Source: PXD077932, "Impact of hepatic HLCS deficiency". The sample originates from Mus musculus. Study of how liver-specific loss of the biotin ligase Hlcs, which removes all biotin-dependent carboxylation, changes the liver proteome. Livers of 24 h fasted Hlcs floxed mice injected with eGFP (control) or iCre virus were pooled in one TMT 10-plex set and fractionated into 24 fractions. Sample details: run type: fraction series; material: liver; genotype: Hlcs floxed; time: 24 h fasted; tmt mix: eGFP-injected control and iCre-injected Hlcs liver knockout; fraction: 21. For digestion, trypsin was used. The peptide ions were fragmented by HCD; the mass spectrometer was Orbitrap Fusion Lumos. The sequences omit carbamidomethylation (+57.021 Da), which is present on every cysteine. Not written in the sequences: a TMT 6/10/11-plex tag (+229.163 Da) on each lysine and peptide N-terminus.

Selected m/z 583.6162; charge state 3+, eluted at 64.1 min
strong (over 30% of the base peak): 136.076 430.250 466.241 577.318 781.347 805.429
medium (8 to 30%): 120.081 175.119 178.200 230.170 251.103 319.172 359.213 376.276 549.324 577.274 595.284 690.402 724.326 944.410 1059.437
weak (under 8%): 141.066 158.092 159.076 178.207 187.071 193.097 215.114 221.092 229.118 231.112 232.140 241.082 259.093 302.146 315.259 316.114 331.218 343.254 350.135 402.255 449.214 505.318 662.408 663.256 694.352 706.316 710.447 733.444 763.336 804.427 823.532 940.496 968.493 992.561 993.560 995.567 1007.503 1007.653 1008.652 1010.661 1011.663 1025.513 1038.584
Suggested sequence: EAFIDYGEEFSGR, probability 99%
Monoisotopic mass: 1747.8256 Da | Neutral mass: 1747.827 Da
Marked peaks: 120.08 (imm(F)); 136.08 (imm(Y)); 158.09 (y1-NH3); 159.08 (GE-CO internal); 175.12 (y1); 187.07 (GE internal); 193.10 (YG-CO internal); 215.11 (y2-NH3); 221.09 (YG internal); 229.12 (ID internal); 230.17 (tag ion); 232.14 (y2); 241.08 (EE-H2O internal); 259.09 (EE internal); 302.15 (y3-NH3); 316.11 (GEE internal); 319.17 (y3); 331.22 (a1); 350.14 (YGE internal); 359.21 (b1); 402.26 (a2); 430.25 (b2); 449.21 (y4-NH3); 466.24 (y4); 549.32 (a3); 577.27 (y5-H2O); 577.32 (b3); 595.28 (y5); 662.41 (a4); 690.40 (b4); 706.32 (y6-H2O); 724.33 (y6); 763.34 (y7-H2O); 781.35 (y7); 805.43 (b5); 940.50 (a6); 944.41 (y8); 968.49 (b6); 1007.50 (b7-H2O); 1025.51 (b7); 1059.44 (y9)